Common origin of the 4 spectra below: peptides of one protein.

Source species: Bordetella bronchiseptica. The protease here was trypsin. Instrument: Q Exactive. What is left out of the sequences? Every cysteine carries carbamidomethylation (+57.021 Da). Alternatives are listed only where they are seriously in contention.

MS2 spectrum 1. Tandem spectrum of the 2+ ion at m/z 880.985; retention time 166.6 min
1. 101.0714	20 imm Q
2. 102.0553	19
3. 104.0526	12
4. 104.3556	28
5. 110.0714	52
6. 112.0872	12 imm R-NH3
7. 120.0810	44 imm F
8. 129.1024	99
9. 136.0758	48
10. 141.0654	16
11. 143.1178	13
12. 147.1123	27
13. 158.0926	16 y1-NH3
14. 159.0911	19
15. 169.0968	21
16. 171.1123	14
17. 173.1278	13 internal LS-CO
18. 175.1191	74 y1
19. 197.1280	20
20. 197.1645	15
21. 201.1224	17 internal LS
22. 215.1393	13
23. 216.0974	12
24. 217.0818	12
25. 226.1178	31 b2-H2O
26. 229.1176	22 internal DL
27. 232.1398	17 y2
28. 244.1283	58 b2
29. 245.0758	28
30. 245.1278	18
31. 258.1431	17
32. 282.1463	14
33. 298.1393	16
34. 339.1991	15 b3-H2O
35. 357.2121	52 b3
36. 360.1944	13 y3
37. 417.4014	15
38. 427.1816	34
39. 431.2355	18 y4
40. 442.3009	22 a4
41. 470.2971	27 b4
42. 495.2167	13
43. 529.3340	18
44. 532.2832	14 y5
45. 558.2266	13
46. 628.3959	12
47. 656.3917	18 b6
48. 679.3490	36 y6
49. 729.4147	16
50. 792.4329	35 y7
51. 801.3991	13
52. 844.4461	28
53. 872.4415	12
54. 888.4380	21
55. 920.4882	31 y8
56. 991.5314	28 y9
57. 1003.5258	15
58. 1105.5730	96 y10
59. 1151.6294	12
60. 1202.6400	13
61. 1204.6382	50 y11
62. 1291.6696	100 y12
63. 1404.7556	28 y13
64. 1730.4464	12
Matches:
* KDLLSVNAQIFTAQGR [99%]

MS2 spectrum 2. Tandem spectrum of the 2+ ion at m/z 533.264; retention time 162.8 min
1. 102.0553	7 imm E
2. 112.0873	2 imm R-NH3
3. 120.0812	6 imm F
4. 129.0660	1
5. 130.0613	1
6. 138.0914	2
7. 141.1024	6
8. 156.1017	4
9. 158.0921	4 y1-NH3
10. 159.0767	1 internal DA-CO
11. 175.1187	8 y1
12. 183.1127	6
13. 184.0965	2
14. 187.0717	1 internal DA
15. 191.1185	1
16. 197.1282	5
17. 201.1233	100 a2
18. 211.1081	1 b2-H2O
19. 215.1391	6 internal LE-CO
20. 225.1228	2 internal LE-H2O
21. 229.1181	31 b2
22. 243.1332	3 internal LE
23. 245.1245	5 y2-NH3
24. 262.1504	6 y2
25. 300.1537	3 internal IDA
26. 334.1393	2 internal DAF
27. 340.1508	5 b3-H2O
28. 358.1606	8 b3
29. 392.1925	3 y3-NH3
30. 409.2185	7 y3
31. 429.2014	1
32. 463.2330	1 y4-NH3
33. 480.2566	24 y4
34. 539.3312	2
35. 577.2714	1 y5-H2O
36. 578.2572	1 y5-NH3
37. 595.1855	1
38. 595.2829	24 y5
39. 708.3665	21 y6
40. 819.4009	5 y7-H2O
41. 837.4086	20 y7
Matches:
* DLEIDAFSR [99%]

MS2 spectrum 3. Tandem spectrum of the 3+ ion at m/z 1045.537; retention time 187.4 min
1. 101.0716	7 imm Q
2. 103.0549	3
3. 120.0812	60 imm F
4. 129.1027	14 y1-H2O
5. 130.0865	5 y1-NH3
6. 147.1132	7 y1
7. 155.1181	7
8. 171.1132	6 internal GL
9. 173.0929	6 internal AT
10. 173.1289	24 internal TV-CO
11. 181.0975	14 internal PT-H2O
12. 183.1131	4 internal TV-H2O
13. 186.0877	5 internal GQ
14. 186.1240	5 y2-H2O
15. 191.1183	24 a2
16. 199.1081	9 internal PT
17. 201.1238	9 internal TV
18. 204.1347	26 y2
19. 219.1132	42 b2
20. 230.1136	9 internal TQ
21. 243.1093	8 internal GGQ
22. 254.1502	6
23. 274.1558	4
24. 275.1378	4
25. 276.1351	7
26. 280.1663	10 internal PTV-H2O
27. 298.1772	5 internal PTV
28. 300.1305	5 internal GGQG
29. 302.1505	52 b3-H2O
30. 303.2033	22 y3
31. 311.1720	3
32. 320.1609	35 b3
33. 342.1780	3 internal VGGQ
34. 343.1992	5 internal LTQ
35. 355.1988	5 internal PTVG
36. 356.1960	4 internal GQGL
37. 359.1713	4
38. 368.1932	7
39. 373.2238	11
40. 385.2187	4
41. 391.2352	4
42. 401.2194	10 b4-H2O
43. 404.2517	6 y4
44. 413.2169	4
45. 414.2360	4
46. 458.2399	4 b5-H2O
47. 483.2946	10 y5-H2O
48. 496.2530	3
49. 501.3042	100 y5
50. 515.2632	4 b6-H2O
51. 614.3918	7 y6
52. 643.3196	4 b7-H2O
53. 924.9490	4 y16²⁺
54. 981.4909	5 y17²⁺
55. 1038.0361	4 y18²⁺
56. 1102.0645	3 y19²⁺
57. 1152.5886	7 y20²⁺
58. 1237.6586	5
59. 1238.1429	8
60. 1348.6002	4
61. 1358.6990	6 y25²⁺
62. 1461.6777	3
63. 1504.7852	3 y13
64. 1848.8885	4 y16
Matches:
* FATVGGQGLTQLINDDAWNRDTFIPTVGK [99%]

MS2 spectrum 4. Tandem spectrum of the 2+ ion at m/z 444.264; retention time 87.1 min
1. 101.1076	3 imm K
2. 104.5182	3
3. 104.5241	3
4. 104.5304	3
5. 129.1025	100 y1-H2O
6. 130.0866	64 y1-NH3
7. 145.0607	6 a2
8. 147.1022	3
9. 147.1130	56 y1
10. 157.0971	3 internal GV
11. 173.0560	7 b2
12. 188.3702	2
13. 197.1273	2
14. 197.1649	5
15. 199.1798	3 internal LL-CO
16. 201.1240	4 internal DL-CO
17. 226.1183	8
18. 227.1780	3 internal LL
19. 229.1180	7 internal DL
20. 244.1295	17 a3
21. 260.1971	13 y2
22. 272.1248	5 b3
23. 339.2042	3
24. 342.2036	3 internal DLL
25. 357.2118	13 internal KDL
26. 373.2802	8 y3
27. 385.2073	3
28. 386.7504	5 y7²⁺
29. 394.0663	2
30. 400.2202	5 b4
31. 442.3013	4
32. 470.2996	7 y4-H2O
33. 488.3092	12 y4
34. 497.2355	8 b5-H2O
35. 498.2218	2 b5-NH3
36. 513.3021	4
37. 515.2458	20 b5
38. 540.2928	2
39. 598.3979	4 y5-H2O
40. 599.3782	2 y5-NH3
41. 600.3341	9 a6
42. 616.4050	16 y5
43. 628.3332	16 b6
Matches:
* DGVKDLLK [99%]

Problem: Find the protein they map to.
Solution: Malate dehydrogenase (mdh, Q7WD94).

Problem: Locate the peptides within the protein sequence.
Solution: KDLLSVNAQIFTAQGR (102-117), FATVGGQGLTQLINDDAWNRDTFIPTVGK (200-228), DLEIDAFSR (299-307), DGVKDLLK (322-329).

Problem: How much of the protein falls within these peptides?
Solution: Coverage by residue: 62 of 329 (19%).